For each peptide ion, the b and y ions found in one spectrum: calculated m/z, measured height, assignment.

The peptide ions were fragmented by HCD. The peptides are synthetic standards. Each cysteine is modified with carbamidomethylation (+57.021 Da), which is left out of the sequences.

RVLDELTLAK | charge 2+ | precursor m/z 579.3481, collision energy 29
147.113	410	y1
218.150	440	y2
331.234	210	y3
414.235	40	b7++
470.777	50	b8++
506.295	10	b9++
827.462	999	b7
940.546	569	b8
1001.588	40	y9
1011.583	619	b9

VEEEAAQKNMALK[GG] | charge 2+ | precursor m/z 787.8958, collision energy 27
229.118	230	b2
261.156	999	y1
358.161	140	b3
374.240	500	y2
445.277	150	y3
487.203	90	b4
500.241	30	b9++
558.241	60	b5
565.761	20	b10++
576.317	60	y4
601.280	30	b11++
609.319	40	y10++
629.278	100	b6
673.840	110	y11++
690.360	70	y5
738.362	70	y12++
757.336	100	b7
818.455	180	y6
885.431	40	b8
946.514	150	y7
999.474	90	b9
1017.551	260	y8
1088.588	200	y9
1130.515	140	b10
1201.552	290	b11
1217.631	90	y10
1314.636	280	b12
1346.673	90	y11

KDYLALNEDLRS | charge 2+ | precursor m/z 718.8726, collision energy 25
244.129	230	b2
262.151	50	y2
375.235	999	y3
407.193	160	b3
490.262	80	y4
520.277	270	b4
591.314	260	b5
597.312	20	y10++
619.305	90	y5
666.351	270	b11++
704.398	240	b6
733.348	440	y6
818.441	30	b7
846.432	480	y7
917.469	709	y8
947.483	40	b8
1030.553	220	y9
1062.510	609	b9
1175.594	20	b10
1193.616	290	y10
1308.643	350	y11

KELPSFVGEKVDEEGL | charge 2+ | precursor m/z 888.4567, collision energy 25
132.102	30	y1
189.123	50	y2
258.145	120	b2
318.166	60	y3
371.229	999	b3
447.209	100	y4
555.314	80	b5
562.235	60	y5
607.843	30	b11++
661.304	60	y6
665.356	130	b12++
702.382	220	b6
703.346	260	y13++
729.877	200	b13++
759.888	360	y14++
789.399	190	y7
794.399	629	b14++
801.451	490	b7
822.909	320	b15++
824.409	60	y15++
858.472	60	b8
918.441	40	y8
975.463	370	y9
987.515	150	b9
1074.531	160	y10
1115.609	100	b10
1214.678	80	b11
1221.600	50	y11
1308.632	40	y12
1329.705	80	b12
1405.685	370	y13
1518.769	50	y14

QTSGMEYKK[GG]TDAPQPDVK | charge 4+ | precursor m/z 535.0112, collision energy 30
147.113	180	y1
229.634	100	y4++
230.114	50	b2
246.181	789	y2
342.190	380	y6++
361.208	40	y3
377.708	70	y7++
458.261	999	y4
501.932	20	y12+++
517.908	60	b13+++
586.320	70	y5
588.626	30	y14+++
606.815	40	y10++
607.633	50	y15+++
631.288	40	b16+++
636.644	90	y16+++
664.311	20	b17+++
670.326	50	y17+++
670.862	70	y11++
683.372	460	y6
752.394	120	y12++
754.409	110	y7
776.359	50	b13++
816.915	150	y13++
869.436	70	y8
882.435	30	y14++
910.946	50	y15++
970.484	40	y9

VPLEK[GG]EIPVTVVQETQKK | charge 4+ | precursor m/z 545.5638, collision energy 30
147.113	160	y1
197.128	539	b2
275.208	70	y2
310.213	50	b3
403.266	40	y3
405.721	80	b6++
419.578	340	y11+++
430.745	170	y7++
439.255	130	b4
457.273	80	y12+++
462.263	60	b7++
480.280	110	y8++
504.314	200	y4
530.803	490	y9++
580.338	200	y10++
610.848	30	b10++
628.864	999	y11++
633.357	270	y5
681.393	60	b5
685.406	30	y12++
694.060	50	y17+++
761.415	380	y6
810.436	440	b6
860.484	539	y7
923.520	170	b7
959.552	190	y8
1060.600	519	y9

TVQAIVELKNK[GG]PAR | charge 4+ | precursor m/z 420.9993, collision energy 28
172.108	90	y3++
175.119	150	y1
201.123	330	b2
246.156	30	y2
329.182	290	b3
343.209	450	y3
400.219	559	b4
414.246	350	y6++
470.788	679	y7++
513.303	180	b5
527.314	130	y13+++
535.309	869	y8++
584.844	999	y9++
585.347	689	y4
641.385	100	y10++
676.904	90	y11++
699.390	420	y5
827.485	120	y6
940.569	50	y7

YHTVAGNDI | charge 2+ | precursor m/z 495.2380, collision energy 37
132.102	380	y1
247.129	160	y2
301.130	999	b2
372.177	30	b7++
402.177	460	b3
501.246	120	b4
572.283	120	b5
629.304	80	b6
743.347	20	b7
858.374	40	b8

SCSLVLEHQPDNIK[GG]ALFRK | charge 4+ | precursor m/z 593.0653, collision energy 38
147.113	80	y1
248.070	400	b2
282.187	50	y4++
303.214	80	y2
335.102	100	b3
438.774	140	y6++
448.186	40	b4
450.282	230	y3
495.316	70	y7++
552.338	40	y8++
563.366	340	y4
608.336	110	y14+++
634.404	999	y5
641.358	40	y15+++
658.378	260	y10++
722.407	80	y11++
761.407	70	y18+++
790.936	160	y12++
855.458	70	y13++
876.541	569	y6
912.000	110	y14++
961.534	90	y15++
989.625	50	y7
1103.668	110	y8
1218.695	60	y9
1315.748	539	y10
1443.807	60	y11

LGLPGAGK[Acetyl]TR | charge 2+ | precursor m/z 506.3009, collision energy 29
171.113	30	b2
284.197	30	b3
364.706	999	y7++
421.248	50	y8++
503.294	40	y4
574.331	40	y5
631.352	130	y6
728.405	380	y7
898.510	20	y9

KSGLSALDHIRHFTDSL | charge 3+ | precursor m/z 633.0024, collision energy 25
219.134	182	y2
563.294	272	y9++
658.365	91	b12++
731.899	91	b13++
756.384	182	y13++
772.420	182	b8
839.937	182	b15++
841.436	363	y15++
875.437	91	y7
884.952	999	y16++

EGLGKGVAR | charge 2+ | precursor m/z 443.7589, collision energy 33
175.119	230	y1
187.071	210	b2
246.156	100	y2
265.674	70	y5++
294.185	200	y6++
300.155	20	b3
345.224	80	y3
350.727	160	y7++
379.238	270	y8++
402.246	999	y4
530.341	260	y5
587.362	999	y6
700.446	100	y7
757.468	60	y8

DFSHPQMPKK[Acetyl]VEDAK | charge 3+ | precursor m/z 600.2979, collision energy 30
147.113	260	y1
218.150	579	y2
263.103	60	b2
462.219	60	y4
478.774	160	y8++
487.194	170	b4
561.288	110	y5
619.803	50	b10++
656.850	999	y11++
669.337	50	b11++
725.380	140	y12++
731.393	150	y6
733.858	50	b12++
768.896	330	y13++
791.372	400	b13++
843.345	220	b7
956.541	140	y8
1087.582	60	y9
1312.693	40	y11

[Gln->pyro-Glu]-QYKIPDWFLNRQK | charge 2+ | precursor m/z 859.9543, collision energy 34
147.113	10	y1
275.103	10	b2
403.198	140	b3
431.272	20	y3
496.277	20	y7++
516.282	549	b4
545.315	40	y4
602.317	90	y9++
658.399	60	y5
658.859	20	y10++
728.361	20	b6
805.468	80	y6
991.547	340	y7
1106.574	60	y8
1203.627	999	y9
1316.711	50	y10